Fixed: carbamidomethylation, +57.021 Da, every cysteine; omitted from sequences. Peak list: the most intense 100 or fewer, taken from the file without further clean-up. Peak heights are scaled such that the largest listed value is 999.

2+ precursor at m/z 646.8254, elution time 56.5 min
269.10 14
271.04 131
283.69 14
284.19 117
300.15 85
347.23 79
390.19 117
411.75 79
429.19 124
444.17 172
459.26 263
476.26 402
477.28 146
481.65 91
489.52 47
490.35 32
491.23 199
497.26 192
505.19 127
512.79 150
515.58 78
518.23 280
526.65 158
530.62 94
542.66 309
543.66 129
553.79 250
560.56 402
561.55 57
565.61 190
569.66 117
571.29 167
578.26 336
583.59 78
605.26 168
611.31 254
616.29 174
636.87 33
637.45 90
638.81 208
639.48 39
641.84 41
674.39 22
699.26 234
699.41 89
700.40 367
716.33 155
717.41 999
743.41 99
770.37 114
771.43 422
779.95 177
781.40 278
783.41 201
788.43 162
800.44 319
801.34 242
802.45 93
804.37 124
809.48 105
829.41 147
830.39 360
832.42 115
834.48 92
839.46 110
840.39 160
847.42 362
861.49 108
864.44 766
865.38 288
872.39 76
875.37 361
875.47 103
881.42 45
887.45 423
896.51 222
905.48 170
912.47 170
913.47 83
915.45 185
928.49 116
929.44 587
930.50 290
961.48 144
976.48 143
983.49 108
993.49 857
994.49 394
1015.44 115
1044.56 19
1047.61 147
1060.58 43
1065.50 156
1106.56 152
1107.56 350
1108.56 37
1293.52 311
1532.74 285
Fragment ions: 717.41 [y6]; 993.49 [y8]; 864.44 [y7]; 476.26 [y4]; 994.49 [y8+i]; 700.40 [y6-NH3]; 847.42 [y7-NH3]; 800.44 [y7-CH4SO]; 611.31 [y10²⁺]; 553.79 [y9²⁺]; 497.26 [y8²⁺]; 1106.56 [y9]; 976.48 [y8-NH3]; 505.19 [internal-DLEM[+15.9949]]; 429.19 [b4]; 1015.44 [b9-H2O]; 699.41 [y6-H2O]; 300.15 [b3]; 347.23 [y3]
Proposed sequence: ADLEM[+15.9949]QIESLK (prob. 0.99)
Modified residues: oxidation on M5
Formula: C54H93N13O21S
Theoretical neutral mass: 1291.6330 Da
Share of listed intensity explained: 32%
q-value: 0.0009
Source protein: Keratin, type I cytoskeletal 14 (KRT14, P02533)
Order not fixed by the main ion series: Q6-I7, S9-K11

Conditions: Enzyme: trypsin. The mass spectrometer was timsTOF Pro.